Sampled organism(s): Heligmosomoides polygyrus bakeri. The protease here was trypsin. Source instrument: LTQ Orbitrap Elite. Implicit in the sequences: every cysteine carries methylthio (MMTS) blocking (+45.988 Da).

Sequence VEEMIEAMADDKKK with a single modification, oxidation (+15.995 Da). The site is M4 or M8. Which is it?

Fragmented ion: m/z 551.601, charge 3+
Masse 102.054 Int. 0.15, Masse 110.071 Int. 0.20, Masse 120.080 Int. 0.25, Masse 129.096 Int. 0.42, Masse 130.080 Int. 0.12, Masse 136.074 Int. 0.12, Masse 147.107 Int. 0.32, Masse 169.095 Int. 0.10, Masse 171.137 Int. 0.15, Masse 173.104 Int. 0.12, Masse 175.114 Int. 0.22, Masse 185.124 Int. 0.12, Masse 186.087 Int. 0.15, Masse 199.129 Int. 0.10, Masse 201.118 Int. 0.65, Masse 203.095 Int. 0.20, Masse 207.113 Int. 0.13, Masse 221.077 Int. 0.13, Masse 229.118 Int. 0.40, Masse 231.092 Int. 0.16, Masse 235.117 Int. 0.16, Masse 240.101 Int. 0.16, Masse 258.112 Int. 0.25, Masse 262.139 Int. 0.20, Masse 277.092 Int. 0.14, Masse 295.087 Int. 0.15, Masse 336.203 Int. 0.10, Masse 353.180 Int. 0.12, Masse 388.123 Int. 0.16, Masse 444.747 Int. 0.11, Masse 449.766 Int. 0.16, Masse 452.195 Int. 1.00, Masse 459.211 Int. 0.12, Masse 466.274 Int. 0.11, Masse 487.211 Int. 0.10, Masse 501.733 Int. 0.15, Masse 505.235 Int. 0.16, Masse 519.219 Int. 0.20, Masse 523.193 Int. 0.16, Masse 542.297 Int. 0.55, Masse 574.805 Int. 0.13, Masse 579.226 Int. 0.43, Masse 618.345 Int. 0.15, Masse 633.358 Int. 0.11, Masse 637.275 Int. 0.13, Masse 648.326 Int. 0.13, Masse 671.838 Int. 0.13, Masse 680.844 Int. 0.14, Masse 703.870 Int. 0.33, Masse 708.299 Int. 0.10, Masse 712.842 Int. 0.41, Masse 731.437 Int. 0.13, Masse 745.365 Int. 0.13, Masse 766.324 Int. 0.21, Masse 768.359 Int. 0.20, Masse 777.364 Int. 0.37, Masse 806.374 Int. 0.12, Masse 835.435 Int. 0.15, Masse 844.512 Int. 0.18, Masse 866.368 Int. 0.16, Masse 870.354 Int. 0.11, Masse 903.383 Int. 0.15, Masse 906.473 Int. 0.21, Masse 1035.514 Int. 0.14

Take y7 at 835.435, y8 at 906.473 and y9 at 1035.514: this evidence fits M4 and not M8. The modification lies on M4, hence VEEM[Oxidation]IEAMADDKKK.

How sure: 99%
Ions assigned:
102.054 imm(E)
229.118 b2
574.805 y10++
633.358 y5
648.326 y11++
680.844 y12-CH4SO++
712.842 y12++
745.365 y13-CH4SO++
768.359 y13-H2O++
777.364 y13++
835.435 y7
906.473 y8
1035.514 y9